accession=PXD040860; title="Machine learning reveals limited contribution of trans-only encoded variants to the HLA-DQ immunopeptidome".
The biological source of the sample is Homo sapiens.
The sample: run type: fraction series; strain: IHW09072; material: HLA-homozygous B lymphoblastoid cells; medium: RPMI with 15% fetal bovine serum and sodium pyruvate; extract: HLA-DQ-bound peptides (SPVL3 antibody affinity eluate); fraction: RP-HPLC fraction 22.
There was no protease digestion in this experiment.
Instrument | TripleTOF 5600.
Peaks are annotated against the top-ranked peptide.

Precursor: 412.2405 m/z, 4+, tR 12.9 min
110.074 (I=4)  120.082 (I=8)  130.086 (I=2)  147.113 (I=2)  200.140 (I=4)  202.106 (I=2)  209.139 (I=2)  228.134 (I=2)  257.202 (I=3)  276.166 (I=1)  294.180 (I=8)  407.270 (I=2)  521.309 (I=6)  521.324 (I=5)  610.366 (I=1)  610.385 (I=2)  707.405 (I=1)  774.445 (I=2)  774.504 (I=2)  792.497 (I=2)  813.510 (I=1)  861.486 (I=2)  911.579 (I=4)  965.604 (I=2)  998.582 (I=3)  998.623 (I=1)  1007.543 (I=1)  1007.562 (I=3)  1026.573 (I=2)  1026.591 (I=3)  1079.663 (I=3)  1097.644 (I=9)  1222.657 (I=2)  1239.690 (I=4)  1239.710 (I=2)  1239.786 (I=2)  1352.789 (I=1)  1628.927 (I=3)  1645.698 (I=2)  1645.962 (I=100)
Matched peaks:
147.113	y(1) +K
294.180	y(2) +F
407.270	y(3) +I
521.309	y(4) +N
707.405	y(6) +SV
792.497	b(7)
1026.591	b(9) +FS
1239.690	b(11) +VN
1352.789	b(12) +I
130.086	y(1)-NH3
1222.657	b(11)-NH3
209.139	a(2)
1645.962	p
110.074	Imm-H
120.082	Imm-F
Top hit: HVRVTKAFSVNIFK 99%
Molecular formula: C77H124N22O18
Bonds covered: 7 of 13
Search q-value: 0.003
Protein match: Lysosome-associated membrane glycoprotein 1 (LAMP1, P11279)
Species: Homo sapiens
Precursor neutral mass: 1644.933 Da